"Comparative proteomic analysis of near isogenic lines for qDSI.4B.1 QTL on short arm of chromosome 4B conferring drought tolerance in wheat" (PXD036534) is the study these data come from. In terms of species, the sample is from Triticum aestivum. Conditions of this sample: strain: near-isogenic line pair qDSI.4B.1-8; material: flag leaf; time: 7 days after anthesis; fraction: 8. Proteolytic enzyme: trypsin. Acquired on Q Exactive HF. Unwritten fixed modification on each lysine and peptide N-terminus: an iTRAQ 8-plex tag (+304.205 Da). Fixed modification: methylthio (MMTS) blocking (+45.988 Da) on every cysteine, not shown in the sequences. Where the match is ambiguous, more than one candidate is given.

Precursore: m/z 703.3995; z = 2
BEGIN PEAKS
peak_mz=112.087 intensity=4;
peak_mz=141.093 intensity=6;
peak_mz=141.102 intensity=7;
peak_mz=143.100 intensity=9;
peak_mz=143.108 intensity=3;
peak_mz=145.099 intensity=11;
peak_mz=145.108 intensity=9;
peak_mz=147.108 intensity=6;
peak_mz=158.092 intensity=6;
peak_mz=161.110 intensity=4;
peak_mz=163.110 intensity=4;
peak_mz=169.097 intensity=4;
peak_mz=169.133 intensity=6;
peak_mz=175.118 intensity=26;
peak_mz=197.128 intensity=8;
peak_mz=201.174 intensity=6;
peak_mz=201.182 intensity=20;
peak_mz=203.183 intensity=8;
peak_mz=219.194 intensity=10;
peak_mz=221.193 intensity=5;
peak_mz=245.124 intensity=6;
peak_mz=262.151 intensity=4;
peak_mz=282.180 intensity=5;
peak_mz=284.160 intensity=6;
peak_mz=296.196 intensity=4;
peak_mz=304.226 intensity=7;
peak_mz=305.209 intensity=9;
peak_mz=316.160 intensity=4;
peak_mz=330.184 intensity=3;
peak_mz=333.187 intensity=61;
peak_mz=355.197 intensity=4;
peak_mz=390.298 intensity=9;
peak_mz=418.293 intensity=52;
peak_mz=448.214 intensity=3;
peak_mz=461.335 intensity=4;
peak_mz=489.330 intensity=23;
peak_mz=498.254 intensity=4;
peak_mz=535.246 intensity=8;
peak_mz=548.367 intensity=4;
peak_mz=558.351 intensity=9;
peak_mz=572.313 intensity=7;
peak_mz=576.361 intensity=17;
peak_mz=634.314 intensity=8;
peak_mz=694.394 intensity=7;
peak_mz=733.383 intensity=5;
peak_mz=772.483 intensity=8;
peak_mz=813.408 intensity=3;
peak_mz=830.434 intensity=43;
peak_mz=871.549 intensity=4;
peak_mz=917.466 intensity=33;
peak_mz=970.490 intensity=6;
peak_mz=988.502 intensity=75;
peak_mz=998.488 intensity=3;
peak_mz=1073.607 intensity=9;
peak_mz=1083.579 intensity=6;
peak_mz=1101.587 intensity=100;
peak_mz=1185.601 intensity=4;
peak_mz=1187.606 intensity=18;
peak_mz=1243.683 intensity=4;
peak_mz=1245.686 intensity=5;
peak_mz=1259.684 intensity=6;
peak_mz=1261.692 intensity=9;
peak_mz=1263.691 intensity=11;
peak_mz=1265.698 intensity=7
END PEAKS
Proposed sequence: LASPVVSDASR
Probability correct: 99%
Modified residues: only the fixed ones; Mass error: -2.5 ppm; Intensity explained: 61%; Cleavages seen: 10 of 10; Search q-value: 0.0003; Measured neutral mass: 1404.784 Da; Stretches of unproven order: none
Peak assignments: 112.09 (immonium R-NH3), 158.09 (y1-NH3), 169.13 (int. PV-CO), 175.12 (y1), 197.13 (int. PV), 245.12 (y2-NH3), 262.15 (y2), 284.16 (int. SPV), 296.20 (int. PVV), 305.21 (tag ion), 316.16 (y3-NH3), 333.19 (y3), 355.20 (int. ASPV), 390.30 (a1), 418.29 (b1), 448.21 (y4), 461.34 (a2), 489.33 (b2), 498.25 (int. PVVSD), 535.25 (y5), 548.37 (a3), 558.35 (b3-H2O), 576.36 (b3), 634.31 (y6), 694.39 (parent-H2O++), 733.38 (y7), 772.48 (b5), 813.41 (y8-NH3), 830.43 (y8), 871.55 (b6), 917.47 (y9), 970.49 (y10-H2O), 988.50 (y10), 1073.61 (b8)